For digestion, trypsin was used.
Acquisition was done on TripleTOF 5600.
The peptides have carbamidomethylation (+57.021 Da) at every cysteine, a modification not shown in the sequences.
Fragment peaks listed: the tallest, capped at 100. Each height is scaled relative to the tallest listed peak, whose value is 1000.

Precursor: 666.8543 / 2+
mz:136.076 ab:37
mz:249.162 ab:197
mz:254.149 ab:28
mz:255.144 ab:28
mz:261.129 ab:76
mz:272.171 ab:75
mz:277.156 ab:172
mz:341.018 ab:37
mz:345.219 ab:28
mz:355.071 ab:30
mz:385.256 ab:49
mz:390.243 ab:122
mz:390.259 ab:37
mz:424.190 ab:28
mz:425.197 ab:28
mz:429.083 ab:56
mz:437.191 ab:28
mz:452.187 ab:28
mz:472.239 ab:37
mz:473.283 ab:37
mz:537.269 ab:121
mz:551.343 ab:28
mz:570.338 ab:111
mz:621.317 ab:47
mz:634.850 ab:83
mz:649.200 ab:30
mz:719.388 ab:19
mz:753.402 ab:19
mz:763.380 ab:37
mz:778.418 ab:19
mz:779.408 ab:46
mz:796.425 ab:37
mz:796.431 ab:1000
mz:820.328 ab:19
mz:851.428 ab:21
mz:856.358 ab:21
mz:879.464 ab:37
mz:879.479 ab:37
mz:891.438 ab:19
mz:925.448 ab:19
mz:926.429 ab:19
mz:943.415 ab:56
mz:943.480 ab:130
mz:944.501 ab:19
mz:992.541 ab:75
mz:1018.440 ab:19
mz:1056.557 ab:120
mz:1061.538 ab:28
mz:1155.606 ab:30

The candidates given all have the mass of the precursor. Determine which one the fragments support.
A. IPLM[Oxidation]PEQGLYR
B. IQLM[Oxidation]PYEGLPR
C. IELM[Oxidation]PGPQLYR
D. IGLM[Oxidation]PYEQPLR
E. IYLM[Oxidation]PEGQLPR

IYLM[Oxidation]PEGQLPR, listed as E.

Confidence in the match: 99%
Labelled peaks:
imm. Y: 136.076
a2: 249.162
y2-NH3: 255.144
internal-LM[Oxidation]: 261.129
y2: 272.171
b2: 277.156
y3: 385.256
b3: 390.243
internal-YLM[Oxidation]: 424.190
y8++: 472.239
b4: 537.269
y5: 570.338
b6: 763.380
y7-H2O: 778.418
y7-NH3: 779.408
y7: 796.431
y8-H2O: 925.448
y8-NH3: 926.429
y8: 943.480
y9: 1056.557
b9: 1061.538